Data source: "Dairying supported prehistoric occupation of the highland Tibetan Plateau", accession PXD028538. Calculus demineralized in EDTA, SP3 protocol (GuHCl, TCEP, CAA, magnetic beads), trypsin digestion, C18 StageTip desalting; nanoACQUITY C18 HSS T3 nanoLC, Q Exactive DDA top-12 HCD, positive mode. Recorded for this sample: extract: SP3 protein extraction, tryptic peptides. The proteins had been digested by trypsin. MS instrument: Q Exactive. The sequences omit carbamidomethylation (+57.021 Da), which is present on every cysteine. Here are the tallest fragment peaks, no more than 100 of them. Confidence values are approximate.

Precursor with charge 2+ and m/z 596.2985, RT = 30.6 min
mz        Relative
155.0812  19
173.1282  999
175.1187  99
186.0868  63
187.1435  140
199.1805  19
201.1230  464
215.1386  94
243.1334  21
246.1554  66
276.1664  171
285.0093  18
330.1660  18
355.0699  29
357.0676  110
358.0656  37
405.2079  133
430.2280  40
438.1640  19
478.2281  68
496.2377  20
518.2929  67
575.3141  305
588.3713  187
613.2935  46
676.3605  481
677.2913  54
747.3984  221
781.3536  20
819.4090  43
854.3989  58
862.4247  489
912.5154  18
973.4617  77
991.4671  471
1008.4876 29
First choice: SLEDATGLETR [confident]
Modified residues: none
Elemental formula: C48H82N14O21
Calculated monoisotopic mass: 1190.5779 Da
Precursor mass error: +3.8 ppm
Bond coverage: 9 of 10
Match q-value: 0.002
Neutral mass: 1190.582 Da
Explained peaks: 175.12 y1 | 276.17 y2 | 405.21 y3 | 518.29 y4 | 575.31 y5 | 676.36 y6 | 747.40 y7 | 862.42 y8 | 991.47 y9 | 496.24 y9^2 | 201.12 b2 | 330.17 b3 | 973.46 y9-18 | 173.13 a2 | 215.14 int LE-28 | 243.13 int LE